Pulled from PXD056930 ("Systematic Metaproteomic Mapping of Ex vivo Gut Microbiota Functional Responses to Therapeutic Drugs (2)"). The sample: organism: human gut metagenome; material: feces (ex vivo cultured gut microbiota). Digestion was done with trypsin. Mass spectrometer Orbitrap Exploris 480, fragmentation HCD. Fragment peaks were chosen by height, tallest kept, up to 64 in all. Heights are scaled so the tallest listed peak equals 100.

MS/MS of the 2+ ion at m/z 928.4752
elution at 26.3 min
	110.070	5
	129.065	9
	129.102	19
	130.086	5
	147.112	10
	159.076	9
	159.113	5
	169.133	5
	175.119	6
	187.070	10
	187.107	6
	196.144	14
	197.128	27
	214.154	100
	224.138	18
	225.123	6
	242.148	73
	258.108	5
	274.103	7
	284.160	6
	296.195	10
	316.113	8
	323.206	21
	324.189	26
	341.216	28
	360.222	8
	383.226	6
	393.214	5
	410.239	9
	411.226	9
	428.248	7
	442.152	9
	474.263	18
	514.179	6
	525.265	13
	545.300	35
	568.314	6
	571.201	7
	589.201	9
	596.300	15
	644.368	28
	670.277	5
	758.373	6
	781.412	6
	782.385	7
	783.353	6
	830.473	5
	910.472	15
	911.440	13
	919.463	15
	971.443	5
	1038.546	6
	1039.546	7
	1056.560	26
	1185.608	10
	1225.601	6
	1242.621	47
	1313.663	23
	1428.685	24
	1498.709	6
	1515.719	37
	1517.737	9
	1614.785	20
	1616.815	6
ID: QIVSN[Deamidated]AGEEPSVVANNVK - 0.99
Modifications: deamidation on N5 | Formula: C78H130N22O30 | Theoretical neutral mass: 1854.9323 Da | Precursor error: +1.9 ppm | Intensity explained: 80% | Precursor neutral mass: 1854.936 Da
Annotated peaks:
	110.070	5 <?>
	129.065	9 <internal-AG>
	129.102	19 <y1-H2O>
	130.086	5 <y1-NH3>
	147.112	10 <y1>
	159.076	9 <internal-N[Deamidated]A-CO>
	159.113	5 <internal-VS-CO>
	169.133	5 <?>
	175.119	6 <?>
	187.070	10 <internal-N[Deamidated]A>
	187.107	6 <internal-VS>
	196.144	14 <?>
	197.128	27 <?>
	214.154	100 <a2>
	224.138	18 <b2-H2O>
	225.123	6 <b2-NH3>
	242.148	73 <b2>
	258.108	5 <internal-AGE>
	274.103	7 <internal-SN[Deamidated]A>
	284.160	6 <internal-PSV>
	296.195	10 <?>
	316.113	8 <internal-GEE>
	323.206	21 <b3-H2O>
	324.189	26 <b3-NH3>
	341.216	28 <b3>
	360.222	8 <y3>
	383.226	6 <internal-PSVV>
	393.214	5 <?>
	410.239	9 <b4-H2O>
	411.226	9 <b4-NH3>
	428.248	7 <b4>
	442.152	9 <?>
	474.263	18 <y4>
	514.179	6 <?>
	525.265	13 <b5-H2O>
	545.300	35 <y5>
	568.314	6 <?>
	571.201	7 <?>
	589.201	9 <?>
	596.300	15 <b6-H2O>
	644.368	28 <y6>
	670.277	5 <?>
	758.373	6 <?>
	781.412	6 <?>
	782.385	7 <?>
	783.353	6 <b8-NH3>
	830.473	5 <y8>
	910.472	15 <?>
	911.440	13 <?>
	919.463	15 <p-H2O²⁺>
	971.443	5 <?>
	1038.546	6 <y10-H2O>
	1039.546	7 <y10-H2O isotope>
	1056.560	26 <y10>
	1185.608	10 <y11>
	1225.601	6 <y12-NH3>
	1242.621	47 <y12>
	1313.663	23 <y13>
	1428.685	24 <y14>
	1498.709	6 <?>
	1515.719	37 <y15>
	1517.737	9 <?>
	1614.785	20 <y16>
	1616.815	6 <?>